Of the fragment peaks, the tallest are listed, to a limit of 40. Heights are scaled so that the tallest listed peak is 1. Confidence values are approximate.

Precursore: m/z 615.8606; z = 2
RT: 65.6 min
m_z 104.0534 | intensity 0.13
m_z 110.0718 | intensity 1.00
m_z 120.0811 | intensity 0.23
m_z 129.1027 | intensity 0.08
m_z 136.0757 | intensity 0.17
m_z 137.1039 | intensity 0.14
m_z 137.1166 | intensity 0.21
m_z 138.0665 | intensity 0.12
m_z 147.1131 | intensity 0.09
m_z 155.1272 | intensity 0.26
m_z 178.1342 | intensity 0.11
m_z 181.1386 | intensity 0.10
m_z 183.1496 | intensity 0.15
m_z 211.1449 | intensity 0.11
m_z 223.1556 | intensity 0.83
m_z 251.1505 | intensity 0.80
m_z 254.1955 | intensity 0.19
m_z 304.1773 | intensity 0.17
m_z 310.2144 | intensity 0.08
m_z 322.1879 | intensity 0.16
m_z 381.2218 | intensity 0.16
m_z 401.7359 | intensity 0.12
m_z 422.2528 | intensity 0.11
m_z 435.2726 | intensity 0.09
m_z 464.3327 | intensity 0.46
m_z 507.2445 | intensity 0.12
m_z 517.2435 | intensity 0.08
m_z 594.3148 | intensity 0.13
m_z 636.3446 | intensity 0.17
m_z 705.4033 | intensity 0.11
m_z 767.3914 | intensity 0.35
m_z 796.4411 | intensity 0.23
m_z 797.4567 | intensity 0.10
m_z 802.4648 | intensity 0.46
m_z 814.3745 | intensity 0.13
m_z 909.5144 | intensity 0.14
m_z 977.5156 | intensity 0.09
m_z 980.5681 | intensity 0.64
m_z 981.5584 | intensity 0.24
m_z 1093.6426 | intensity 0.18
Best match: HLAISNMPLVK(+8)
Posterior probability: 0.99
PTMs: a heavy SILAC label on K11; Bonds covered: 8 of 10; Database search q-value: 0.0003; Protein: Endoplasmic reticulum aminopeptidase 1 (ERAP1, Q9NZ08); Residues: 213-223; Neutral mass: 1229.707 Da; Order not fixed by the main ion series: S5-N6, P8-L9
Peak annotations: y1+ (155.13), y2+ (254.20), y4+ (464.33), y7+ (796.44), y9+ (980.57), y10+ (1093.64), b2+ (251.15), b3+ (322.19), b4+ (435.27), b6+ (636.34), b7+ (767.39), b9+ (977.52), y1-H2O+ (137.12), b3-H2O+ (304.18), a2+ (223.16), internal PL-CO (183.15), internal PL (211.14), internal PLV (310.21), imm M (104.05), imm H (110.07)

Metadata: Organism of origin: Homo sapiens. Sample conditions: strain: SNU-1; material: cells; health: stomach cancer; fraction: fraction 7. Protease: trypsin. Note that the data were acquired on Q Exactive with HCD fragmentation.